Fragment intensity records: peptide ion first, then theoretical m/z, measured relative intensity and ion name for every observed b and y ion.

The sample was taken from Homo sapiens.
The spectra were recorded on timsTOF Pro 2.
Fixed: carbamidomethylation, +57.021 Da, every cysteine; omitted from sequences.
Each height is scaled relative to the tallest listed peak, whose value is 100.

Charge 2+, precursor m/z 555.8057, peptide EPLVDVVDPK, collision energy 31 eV
227.103 10 b2
244.166 46 y2
340.187 10 b3
359.193 21 y3
439.255 3 b4
458.261 14 y4
554.282 9 b5
557.329 16 y5
653.350 2 b6
672.356 100 y6
752.419 5 b7
771.425 33 y7
867.446 9 b8
884.509 20 y8
981.562 3 y9

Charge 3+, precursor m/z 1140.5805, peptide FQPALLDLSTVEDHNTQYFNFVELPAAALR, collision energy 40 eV
288.203 81 y2
598.367 10 y6
711.451 24 y7
785.419 27 b7
840.494 57 y8
891.439 10 b16^2+
939.562 50 y9
955.468 100 b17^2+
1167.556 57 b20^2+
1290.624 35 b22^2+
1411.687 91 b24^2+
1488.759 45 y26^2+

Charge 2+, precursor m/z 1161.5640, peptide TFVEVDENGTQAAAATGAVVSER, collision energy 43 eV
490.262 43 y4
589.330 81 y5
691.330 97 b6
818.437 44 y8
889.474 100 y9
991.437 16 b9
1102.585 65 y12

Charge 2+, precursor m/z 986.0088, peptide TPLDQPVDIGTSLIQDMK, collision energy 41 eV
427.219 100 b4
521.239 54 y4
555.277 55 b5
634.323 29 y5
652.330 46 b6
751.398 46 b7
935.487 93 y8
979.509 12 b9
992.508 9 y9
1319.688 23 y12
1450.779 10 b14